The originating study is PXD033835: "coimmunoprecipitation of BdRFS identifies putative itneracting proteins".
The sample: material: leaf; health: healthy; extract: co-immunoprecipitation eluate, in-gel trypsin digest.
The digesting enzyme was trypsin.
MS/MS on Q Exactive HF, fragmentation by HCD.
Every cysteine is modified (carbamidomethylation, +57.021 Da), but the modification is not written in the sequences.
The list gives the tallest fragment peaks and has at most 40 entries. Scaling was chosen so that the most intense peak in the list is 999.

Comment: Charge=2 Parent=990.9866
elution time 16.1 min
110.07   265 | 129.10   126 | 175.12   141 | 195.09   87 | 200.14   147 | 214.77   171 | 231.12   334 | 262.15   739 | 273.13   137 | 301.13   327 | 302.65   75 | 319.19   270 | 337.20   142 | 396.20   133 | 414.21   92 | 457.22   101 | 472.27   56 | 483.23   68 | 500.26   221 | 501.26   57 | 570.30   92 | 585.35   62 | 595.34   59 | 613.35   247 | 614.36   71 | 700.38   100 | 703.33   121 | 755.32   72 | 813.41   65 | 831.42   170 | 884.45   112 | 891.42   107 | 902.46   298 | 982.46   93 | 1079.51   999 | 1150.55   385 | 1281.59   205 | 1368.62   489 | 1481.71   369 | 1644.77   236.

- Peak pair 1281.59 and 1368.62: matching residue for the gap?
  A gap of 87.03 fits serine (S), residue mass 87.03.

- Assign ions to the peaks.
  {"110.07": "imm(H)", "175.12": "y1", "200.14": "b2", "262.15": "y2", "273.13": "int(HY-CO)", "301.13": "int(HY)", "319.19": "b3-H2O", "337.20": "b3", "414.21": "int(HYL)", "472.27": "a4", "483.23": "b4-NH3", "500.26": "b4", "585.35": "a5", "595.34": "b5-H2O", "613.35": "b5", "700.38": "b6", "813.41": "b7-H2O", "831.42": "b7", "884.45": "b8-H2O", "891.42": "y17^2", "902.46": "b8", "982.46": "y10", "1079.51": "y11", "1150.55": "y12", "1281.59": "y13", "1368.62": "y14", "1481.71": "y15", "1644.77": "y16"}

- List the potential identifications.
  AKHYLSMAPGGLGAYSDSR, firm, 99%

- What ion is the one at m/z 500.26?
  m/z 500.26: b4, the first 4 residues (AKHY), charge 1+.

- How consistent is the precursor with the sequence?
  The calculated m/z comes out at 990.9834, for an error of +3.2 ppm.